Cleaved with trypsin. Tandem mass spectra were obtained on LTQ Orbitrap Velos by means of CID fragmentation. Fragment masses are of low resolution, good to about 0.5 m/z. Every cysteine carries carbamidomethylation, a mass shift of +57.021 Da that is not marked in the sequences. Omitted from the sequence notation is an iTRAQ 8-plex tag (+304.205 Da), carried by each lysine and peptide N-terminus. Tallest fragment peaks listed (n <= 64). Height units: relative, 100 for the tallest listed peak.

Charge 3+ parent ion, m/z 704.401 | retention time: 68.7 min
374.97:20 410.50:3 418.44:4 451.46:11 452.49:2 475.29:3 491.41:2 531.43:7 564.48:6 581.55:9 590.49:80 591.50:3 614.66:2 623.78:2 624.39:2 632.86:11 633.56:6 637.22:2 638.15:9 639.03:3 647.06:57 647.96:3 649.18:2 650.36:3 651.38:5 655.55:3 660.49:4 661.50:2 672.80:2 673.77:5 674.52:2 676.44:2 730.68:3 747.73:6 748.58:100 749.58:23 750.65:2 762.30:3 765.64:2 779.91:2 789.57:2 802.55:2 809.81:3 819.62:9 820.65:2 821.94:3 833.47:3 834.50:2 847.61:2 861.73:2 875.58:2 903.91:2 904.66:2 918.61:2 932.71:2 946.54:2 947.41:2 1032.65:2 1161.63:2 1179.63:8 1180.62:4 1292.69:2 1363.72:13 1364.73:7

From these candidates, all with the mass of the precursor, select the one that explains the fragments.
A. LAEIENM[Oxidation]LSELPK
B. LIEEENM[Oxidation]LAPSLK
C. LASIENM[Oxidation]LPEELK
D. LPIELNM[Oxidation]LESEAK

B, i.e. LIEEENM[Oxidation]LAPSLK. Tally of matched b and y ions: 5 for A, 19 for B, 9 for C and 5 for D.

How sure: almost certain
Peak assignments:
- y4, 748.58
- b7²⁺, 590.49
- b8²⁺, 647.06
- y4 isotope, 749.58
- y4²⁺, 374.97
- b9, 1363.72
- y1, 451.46
- b7-H2O²⁺, 581.55
- y5, 819.62
- b8-H2O²⁺, 638.15
- b7, 1179.63
- b9 isotope, 1364.73
- b2, 531.43
- y3-H2O, 633.56
- y2, 564.48
- y3, 651.38
- b1, 418.44
- b3, 660.49
- b7 isotope, 1180.62
- y5²⁺, 410.50
- y5 isotope, 820.65
- b11-H2O²⁺, 765.64
- b7-H2O, 1161.63
- y6, 932.71
- y12²⁺, 847.61
- b6, 1032.65
- b5, 918.61
- y1 isotope, 452.49
- b8, 1292.69
- b4, 789.57